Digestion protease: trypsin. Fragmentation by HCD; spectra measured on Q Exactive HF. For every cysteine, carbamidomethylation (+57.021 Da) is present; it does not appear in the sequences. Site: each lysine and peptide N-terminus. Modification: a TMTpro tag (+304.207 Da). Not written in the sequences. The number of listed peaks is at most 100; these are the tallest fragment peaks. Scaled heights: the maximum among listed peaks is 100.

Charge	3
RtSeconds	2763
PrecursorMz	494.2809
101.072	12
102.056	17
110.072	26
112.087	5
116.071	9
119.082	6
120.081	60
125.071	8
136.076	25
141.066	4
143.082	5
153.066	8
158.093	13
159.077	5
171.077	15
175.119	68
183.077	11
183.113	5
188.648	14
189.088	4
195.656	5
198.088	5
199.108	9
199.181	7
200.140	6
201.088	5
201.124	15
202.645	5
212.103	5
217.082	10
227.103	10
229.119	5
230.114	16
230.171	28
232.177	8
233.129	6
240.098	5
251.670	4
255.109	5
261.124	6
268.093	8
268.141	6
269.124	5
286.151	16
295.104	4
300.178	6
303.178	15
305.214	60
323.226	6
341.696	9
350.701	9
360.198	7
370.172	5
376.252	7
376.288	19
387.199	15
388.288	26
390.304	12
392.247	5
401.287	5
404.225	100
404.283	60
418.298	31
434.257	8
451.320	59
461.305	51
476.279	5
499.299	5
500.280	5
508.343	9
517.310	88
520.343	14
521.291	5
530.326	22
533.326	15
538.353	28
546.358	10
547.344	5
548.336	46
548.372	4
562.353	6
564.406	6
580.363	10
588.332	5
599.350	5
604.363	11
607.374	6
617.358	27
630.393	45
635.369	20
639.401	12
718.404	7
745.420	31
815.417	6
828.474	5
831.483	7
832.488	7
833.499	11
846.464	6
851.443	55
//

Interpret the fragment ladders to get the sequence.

Taking the precursor at m/z 494.2809 with its charge of 3+, we get a neutral mass of 1479.821 Da.

Start at 19.018 (water plus a proton) and follow the y series from the C-terminus:
y1 175.119: +156.101 = R
y2 303.178: +128.059 = Q
y3 404.225: +101.047 = T
y4 517.310: +113.085 = L/I
y5 630.393: +113.083 = L/I
y6 745.420: +115.027 = D
y7 846.464: +101.044 = T
Between the last y ion and the whole peptide (MH+): 634.36 = a stretch that the mass alone does not identify

b ions, from the N-terminus, starting at a proton (1.007):
b1 404.283: +403.276 = V with the terminal +304.21
b2 461.305: +57.022 = G
b3 548.336: +87.031 = S
b4 635.369: +87.033 = S
b6 851.443: +216.074 = a gap that fits D + T, or E + S (order open)

So the match is VGSSTDLITQR, and its mass works out to 1479.822 Da. These steps cannot tell L from I.

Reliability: near certain
Peak annotations:
mz,ion
404.225,y(3)+
517.310,y(4)+
175.119,y(1)+
404.283,b(1)+
305.214,whole tag
851.443,b(6)+
461.305,b(2)+
548.336,b(3)+
630.393,y(5)+
745.420,y(6)+
617.358,b(4)-H2O+
530.326,b(3)-H2O+
635.369,b(4)+
376.288,a(1)+
286.151,y(2)-NH3+
230.114,internal TQ
201.124,internal DL-CO
303.178,y(2)+
387.199,y(3)-NH3+
171.077,internal ST-H2O
520.343,a(3)+
158.093,y(1)-NH3+
101.072,Q immonium
217.082,internal TD
718.404,b(5)-H2O+
607.374,a(4)+
846.464,y(7)+
229.119,internal DL
500.280,y(4)-NH3+
112.087,R-NH3 immonium
499.299,y(4)-H2O+
212.103,internal TQ-H2O
189.088,internal ST